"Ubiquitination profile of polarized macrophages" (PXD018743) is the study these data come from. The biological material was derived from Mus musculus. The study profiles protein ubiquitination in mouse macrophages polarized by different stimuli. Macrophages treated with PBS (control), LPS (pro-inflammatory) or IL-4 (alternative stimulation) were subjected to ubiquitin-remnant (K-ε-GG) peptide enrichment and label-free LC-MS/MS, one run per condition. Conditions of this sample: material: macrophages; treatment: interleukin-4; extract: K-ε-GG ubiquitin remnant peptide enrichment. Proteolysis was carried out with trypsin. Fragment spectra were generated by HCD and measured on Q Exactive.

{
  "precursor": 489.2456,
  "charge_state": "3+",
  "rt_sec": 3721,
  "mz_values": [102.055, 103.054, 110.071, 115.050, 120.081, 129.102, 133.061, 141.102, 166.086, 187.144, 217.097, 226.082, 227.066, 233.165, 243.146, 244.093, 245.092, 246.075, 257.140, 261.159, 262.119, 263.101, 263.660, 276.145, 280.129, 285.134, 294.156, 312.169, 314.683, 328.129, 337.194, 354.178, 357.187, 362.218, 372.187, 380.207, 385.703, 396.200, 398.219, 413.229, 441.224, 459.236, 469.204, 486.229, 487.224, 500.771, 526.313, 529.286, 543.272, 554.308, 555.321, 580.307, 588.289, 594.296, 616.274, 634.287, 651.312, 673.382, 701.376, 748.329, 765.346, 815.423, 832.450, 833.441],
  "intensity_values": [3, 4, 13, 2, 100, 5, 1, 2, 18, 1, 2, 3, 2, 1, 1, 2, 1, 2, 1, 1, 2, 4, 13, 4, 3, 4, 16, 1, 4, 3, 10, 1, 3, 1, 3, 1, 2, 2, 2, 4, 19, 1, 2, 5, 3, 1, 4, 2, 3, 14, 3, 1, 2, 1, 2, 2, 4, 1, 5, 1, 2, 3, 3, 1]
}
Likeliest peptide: GVHFIFNK[+114.0429]ENF, very strong
Modifications: a diglycine remnant of ubiquitin on K8 | Formula: C69H96N18O18 | Monoisotopic mass: 1464.7150 Da | Precursor mass error: -0.0 ppm | Intensity explained: 76% | Backbone bonds with an ion: 8 of 10 | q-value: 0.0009 | Source protein: NADPH oxidase 2 (Cybb, Q61093) | Protein's organism: Mus musculus | Measured neutral mass: 1464.715 Da | Stretches of unproven order: G1-H3
Peaks accounted for:
102.055: immonium E
110.071: immonium H
120.081: immonium F
129.102: a2
166.086: y1
226.082: internal EN-H2O
233.165: internal FI-CO
244.093: internal EN
257.140: internal HF-CO
261.159: internal FI
262.119: y2-H2O
263.101: y2-NH3
276.145: b3-H2O
280.129: y2
285.134: internal HF
294.156: b3
354.178: internal K[+114.0429]E-H2O
357.187: internal NK[+114.0429]
372.187: internal K[+114.0429]E
398.219: internal HFI
413.229: a4
441.224: b4
486.229: internal NK[+114.0429]E
526.313: a5
529.286: b8^2+
554.308: b5
634.287: y4-NH3
651.312: y4
673.382: a6
701.376: b6
748.329: y5-NH3
765.346: y5
815.423: b7